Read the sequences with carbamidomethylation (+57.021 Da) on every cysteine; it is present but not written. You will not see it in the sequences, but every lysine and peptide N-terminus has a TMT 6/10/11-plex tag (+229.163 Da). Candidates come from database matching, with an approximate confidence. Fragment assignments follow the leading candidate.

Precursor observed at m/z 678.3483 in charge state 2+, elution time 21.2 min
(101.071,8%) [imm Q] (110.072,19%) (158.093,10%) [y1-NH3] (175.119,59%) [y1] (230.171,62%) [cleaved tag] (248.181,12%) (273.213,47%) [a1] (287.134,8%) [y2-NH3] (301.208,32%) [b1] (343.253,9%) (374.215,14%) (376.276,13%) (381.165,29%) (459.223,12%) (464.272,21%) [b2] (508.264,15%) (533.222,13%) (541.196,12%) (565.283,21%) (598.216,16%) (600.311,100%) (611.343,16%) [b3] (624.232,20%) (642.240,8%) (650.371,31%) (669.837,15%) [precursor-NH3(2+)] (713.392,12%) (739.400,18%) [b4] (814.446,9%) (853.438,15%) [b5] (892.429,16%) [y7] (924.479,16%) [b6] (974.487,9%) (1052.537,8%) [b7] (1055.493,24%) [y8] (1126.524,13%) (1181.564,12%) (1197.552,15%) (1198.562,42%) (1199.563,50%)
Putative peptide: AYFQNAQER [99%]
Modifications: only the fixed ones
Mass error: -0.9 ppm
Matched intensity: 42%
Bond coverage: 8 of 8
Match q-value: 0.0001
Source protein: Apolipoprotein A-II (Apoa2, P04638)
Protein positions: 63-71
Observed mass: 1354.682 Da

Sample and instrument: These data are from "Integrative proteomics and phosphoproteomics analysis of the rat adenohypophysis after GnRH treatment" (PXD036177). Species sampled: Rattus norvegicus. Conditions of this sample: material: adenohypophysis; multiplexed conditions: negative control and GnRH (gonadorelin) treated. enzyme=trypsin. How were the spectra acquired? On Q Exactive HF, using HCD.